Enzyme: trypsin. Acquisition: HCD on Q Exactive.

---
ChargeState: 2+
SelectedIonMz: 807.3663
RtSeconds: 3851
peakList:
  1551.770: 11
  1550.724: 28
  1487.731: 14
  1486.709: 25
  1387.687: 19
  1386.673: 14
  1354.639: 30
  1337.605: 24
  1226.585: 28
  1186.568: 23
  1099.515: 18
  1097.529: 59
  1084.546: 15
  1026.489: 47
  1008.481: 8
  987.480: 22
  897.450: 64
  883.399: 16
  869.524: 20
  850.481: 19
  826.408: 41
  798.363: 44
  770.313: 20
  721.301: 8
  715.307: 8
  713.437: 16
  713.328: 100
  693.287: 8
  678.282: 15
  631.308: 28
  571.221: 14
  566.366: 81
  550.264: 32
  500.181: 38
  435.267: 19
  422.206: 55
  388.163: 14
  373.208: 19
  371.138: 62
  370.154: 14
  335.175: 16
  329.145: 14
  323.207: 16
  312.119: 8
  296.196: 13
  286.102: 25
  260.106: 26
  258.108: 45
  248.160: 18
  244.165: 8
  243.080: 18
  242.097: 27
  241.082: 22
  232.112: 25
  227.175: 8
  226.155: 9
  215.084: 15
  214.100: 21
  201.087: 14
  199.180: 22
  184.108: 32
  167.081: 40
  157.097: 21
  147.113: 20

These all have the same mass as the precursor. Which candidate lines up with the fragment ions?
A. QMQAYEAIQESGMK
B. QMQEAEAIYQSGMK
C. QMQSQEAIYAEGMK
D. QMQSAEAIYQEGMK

Answer: B

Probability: 99%
What each peak is: 713.328 -> y6+, 897.450 -> y8+, 371.138 -> b3-NH3+, 1097.529 -> y10+, 422.206 -> y4+, 1026.489 -> y9+, 258.108 -> internal QE, 798.363 -> precursor-H2O++, 826.408 -> y7+, 500.181 -> b4-NH3+, 550.264 -> y5+, 1354.639 -> y12+, 242.097 -> b2-H2O+, 260.106 -> b2+, 232.112 -> a2+, 1337.605 -> y12-NH3+, 770.313 -> b7-H2O+, 147.113 -> y1+, 243.080 -> b2-NH3+, 335.175 -> y3+, 883.399 -> b8-H2O+, 388.163 -> b3+, 329.145 -> internal QEA, 370.154 -> b3-H2O+, 201.087 -> internal EA, 571.221 -> b5-NH3+, 1008.481 -> y9-H2O+